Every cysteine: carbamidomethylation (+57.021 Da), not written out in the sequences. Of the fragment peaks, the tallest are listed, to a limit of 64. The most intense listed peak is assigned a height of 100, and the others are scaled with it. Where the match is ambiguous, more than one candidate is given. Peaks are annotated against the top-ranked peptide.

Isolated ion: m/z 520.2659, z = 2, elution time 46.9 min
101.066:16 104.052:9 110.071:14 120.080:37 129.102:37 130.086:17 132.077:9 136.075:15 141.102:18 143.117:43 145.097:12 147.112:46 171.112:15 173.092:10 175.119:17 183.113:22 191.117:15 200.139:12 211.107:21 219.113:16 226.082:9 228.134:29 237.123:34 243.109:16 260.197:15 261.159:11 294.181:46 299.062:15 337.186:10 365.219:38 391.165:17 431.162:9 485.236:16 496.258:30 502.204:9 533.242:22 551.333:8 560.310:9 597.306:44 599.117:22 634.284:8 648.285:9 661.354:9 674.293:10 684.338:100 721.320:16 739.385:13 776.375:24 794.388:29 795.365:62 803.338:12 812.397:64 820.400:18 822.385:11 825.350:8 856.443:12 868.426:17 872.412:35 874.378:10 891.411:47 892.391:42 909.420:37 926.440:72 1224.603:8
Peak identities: 147.112: y1 +K | 294.181: y2 +F | 365.219: y3 +A | 496.258: y4 +M | 597.306: y5 +T | 684.338: y6 +S | 812.397: y7 +Q | 926.440: y8 +N | 228.134: b2 +IN | 129.102: y1-H2O | 130.086: y1-NH3 | 794.388: y7-H2O | 795.365: y7-NH3 | 909.420: y8-NH3 | 211.107: b2-NH3 | 200.139: a2 | 191.117: internal AF-CO | 219.113: internal AF | 243.109: internal NQ | 391.165: internal STMA | 104.052: Imm-M | 120.080: Imm-F
Possible sequences:
1) INQSTMAFK, 0.99
Chemical formula: C45H74N12O14S
Theoretical neutral mass: 1038.5168 Da
Intensity explained: 54%
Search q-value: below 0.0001
Protein match: Transgelin (g.10536, A0A1B6FMU2)
Position in protein: 77-85
Stretches of unproven order: none

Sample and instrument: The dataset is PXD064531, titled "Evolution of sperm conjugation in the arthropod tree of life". Experimental condition: organism: Cuerna striata; material: spermatostyles (pooled from several males); extract: SDS-PAGE gel slice, in-gel tryptic digest; fraction: gel slice 3. Proteolysis was carried out with trypsin. Recorded on Orbitrap Fusion Lumos.